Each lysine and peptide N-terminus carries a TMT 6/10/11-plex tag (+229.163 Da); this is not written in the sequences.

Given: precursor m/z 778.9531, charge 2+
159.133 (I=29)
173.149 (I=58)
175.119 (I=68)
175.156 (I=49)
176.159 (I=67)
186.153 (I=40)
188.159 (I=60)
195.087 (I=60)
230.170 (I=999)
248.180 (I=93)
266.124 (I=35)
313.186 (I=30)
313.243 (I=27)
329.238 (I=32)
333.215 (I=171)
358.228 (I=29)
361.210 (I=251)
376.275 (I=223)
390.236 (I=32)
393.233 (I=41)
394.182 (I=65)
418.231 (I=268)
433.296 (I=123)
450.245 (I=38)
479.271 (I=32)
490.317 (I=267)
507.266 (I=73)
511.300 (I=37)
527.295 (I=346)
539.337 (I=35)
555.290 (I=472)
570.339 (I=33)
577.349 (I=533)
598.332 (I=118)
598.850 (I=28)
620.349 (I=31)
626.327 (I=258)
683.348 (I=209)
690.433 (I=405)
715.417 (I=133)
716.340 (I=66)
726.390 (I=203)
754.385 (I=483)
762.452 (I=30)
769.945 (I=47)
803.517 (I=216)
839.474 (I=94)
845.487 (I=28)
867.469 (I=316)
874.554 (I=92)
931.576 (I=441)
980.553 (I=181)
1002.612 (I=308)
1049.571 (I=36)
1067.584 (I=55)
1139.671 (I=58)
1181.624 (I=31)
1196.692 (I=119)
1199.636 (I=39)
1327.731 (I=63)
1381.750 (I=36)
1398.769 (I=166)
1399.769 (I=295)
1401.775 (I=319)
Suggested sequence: MGHAGAIISGGK
Estimated confidence: high
Alternative assignments: none
Formula: C62[13C]8H119N17[15N]2O18S; Theoretical neutral mass: 1555.8910 Da; Share of listed intensity explained: 78%; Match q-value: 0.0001; Order not shown by the fragments: none
Assignments:
376.275,y1
433.296,y2
490.317,y3
577.349,y4
690.433,y5
803.517,y6
874.554,y7
931.576,y8
1002.612,y9
1139.671,y10
570.339,y10²⁺
1196.692,y11
598.850,y11²⁺
361.210,b1
418.231,b2
555.290,b3
626.327,b4
683.348,b5
754.385,b6
867.469,b7
980.553,b8
1067.584,b9
1181.624,b11
1049.571,b9-H2O
333.215,a1
390.236,a2
527.295,a3
598.332,a4
726.390,a6
839.474,a7
769.945,precursor-H2O²⁺
195.087,int. GH
266.124,int. GHA
313.186,int. AGAI
230.170,tag ion

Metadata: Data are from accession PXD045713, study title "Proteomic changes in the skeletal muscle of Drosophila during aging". The sample is from Drosophila melanogaster. The peptides come from proteins digested with trypsin. Tandem mass spectra were obtained on Orbitrap Fusion by means of HCD fragmentation.